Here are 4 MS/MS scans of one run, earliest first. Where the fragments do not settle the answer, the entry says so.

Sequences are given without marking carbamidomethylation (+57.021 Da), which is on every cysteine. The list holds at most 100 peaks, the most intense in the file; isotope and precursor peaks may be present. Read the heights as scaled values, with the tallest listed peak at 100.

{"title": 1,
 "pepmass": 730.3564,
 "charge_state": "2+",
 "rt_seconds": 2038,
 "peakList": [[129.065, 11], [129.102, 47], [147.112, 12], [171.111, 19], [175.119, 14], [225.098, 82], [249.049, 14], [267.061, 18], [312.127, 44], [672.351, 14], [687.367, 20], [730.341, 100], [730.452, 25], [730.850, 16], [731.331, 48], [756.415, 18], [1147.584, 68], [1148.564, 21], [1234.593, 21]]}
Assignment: SHSPSTSQSGSQLR via the M+1 peak
Chance of being right: 60%
Runners-up: something unlisted (prob. 40%)
Assigned peaks: 175.12 [y1], 225.10 [b2], 312.13 [b3], 1147.58 [y11], 1234.59 [y12]

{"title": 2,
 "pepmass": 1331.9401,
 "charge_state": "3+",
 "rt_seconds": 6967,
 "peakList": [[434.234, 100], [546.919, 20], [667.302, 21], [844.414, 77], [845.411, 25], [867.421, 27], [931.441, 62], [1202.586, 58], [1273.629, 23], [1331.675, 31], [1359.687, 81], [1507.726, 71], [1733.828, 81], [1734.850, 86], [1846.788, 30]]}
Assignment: EETGHLMQAEDTSHHAAPMSVPEPHAATVSPPTDGTTR via the M+1 peak
Chance of being right: 50%
Runners-up: EETGHLMQ[+0.9840]AEDTSHHAAPMSVPEPHAATVSPPTDGTTR (prob. 5%); something unlisted (prob. 45%)
Either deamidation, or the instrument picked a heavier isotope.
Assigned peaks under the best match: 434.23 [y4], 667.30 [b6], 844.41 [y8], 845.41 [y8 iso1], 867.42 [y17++], 931.44 [y9], 1202.59 [y12], 1273.63 [y13], 1507.73 [y15], 1733.83 [y17]

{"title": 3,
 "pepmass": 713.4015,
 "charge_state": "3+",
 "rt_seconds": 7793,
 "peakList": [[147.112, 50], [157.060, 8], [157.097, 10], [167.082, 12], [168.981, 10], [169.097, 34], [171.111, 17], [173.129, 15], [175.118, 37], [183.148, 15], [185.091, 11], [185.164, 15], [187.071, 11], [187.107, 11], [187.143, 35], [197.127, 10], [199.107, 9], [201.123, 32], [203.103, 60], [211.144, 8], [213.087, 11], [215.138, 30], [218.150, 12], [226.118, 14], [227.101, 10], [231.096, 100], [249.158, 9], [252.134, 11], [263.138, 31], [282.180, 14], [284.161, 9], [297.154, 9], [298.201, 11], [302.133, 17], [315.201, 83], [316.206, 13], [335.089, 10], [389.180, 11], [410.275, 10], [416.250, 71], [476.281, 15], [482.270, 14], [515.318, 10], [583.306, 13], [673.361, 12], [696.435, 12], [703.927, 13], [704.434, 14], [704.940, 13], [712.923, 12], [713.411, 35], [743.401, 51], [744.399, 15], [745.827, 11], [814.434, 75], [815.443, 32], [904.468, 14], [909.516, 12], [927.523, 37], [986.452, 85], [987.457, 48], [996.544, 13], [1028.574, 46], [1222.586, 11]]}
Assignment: TEAPLAKDGILTLANNVTPAK via the M+1 peak
Chance of being right: 99%
Monoisotopic mass: 2136.1790 Da
Assigned peaks: 147.11 [y1], 169.10 [int. AP], 171.11 [int. GI], 183.15 [int. PL-CO], 187.14 [int. LT-CO], 197.13 [int. LT-H2O], 199.11 [int. TP], 201.12 [y2-NH3], 203.10 [a2], 211.14 [int. PL], 213.09 [b2-H2O], 215.14 [int. LT], 218.15 [y2], 231.10 [b2], 249.16 [y5-H2O++], 282.18 [int. APL], 302.13 [b3], 315.20 [y3], 316.21 [y3 iso1], 410.28 [int. PLAK], 416.25 [y4], 515.32 [y5], 583.31 [b6], 743.40 [y7], 744.40 [y7 iso1], 814.43 [y8], 815.44 [y8 iso1], 909.52 [y9-H2O], 927.52 [y9], 996.54 [b10], 1028.57 [y10]

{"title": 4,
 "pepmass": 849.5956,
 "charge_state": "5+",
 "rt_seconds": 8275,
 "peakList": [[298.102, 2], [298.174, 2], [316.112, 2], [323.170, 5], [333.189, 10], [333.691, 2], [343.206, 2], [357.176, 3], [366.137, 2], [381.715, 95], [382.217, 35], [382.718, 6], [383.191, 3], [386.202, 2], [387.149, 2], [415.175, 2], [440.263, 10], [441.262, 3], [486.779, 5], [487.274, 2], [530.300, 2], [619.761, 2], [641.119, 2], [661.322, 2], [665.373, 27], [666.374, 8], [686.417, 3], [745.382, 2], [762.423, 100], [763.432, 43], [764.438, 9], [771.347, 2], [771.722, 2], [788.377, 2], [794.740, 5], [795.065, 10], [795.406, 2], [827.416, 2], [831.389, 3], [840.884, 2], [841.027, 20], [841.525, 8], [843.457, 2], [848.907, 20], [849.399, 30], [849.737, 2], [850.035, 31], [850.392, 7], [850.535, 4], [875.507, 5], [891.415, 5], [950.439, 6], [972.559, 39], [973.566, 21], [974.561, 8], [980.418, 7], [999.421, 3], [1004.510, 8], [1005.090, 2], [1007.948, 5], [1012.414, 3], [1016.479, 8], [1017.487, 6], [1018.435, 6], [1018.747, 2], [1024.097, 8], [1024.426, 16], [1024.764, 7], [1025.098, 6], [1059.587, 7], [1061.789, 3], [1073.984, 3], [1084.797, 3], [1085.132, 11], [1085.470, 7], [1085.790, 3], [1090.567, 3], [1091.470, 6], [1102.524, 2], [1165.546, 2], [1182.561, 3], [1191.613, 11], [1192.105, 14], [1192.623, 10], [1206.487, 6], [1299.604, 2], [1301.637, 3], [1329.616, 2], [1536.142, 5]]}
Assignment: EKQDTAESSDDFGSQLRHDYVEDSSEGGLSPLPPQPPAR via the M+2 peak
Chance of being right: 80%
Runners-up: EKQDTAESSDDFGSQ[+0.9840]LRHDYVEDSSEGGLSPLPPQPPAR via the M+1 peak (prob. 5%)
Either deamidation, or the instrument picked a heavier isotope.
Assigned peaks under the best match: 298.17 [int. LSP], 323.17 [int. PPQ], 333.19 [y6++], 333.69 [y6++ iso1], 343.21 [y3], 357.18 [int. EGGL], 381.72 [y7++], 382.22 [y7++ iso1], 382.72 [y7++ iso2], 386.20 [b3], 440.26 [y4], 486.78 [y9++], 530.30 [y10++], 665.37 [y6], 666.37 [y6 iso1], 762.42 [y7], 763.43 [y7 iso1], 764.44 [y7 iso2], 875.51 [y8], 972.56 [y9], 973.57 [y9 iso1], 974.56 [y9 iso2], 1005.09 [b27+++], 1007.95 [b18-NH3++], 1024.10 [b28+++], 1024.43 [b28+++ iso1], 1024.76 [b28+++ iso2], 1025.10 [b28+++ iso3], 1059.59 [y10], 1061.79 [b29+++], 1165.55 [y22-H2O++], 1206.49 [b11]

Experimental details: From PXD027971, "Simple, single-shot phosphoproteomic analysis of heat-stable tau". Organisms in this study: Macaca mulatta and Rattus norvegicus. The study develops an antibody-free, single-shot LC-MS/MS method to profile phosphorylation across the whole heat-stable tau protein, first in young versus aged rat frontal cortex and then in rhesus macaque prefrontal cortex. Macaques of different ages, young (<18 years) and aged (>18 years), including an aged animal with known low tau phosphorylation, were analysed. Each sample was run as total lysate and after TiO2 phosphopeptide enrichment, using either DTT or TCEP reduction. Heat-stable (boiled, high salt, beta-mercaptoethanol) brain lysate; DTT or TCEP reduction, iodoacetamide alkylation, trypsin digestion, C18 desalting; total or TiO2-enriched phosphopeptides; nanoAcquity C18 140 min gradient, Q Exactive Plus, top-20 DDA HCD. Conditions of this sample: material: dorsolateral prefrontal cortex; time: 25.3 years of age; age group: aged; extract: heat-stable fraction, total lysate (unenriched). Protease for the digest: trypsin.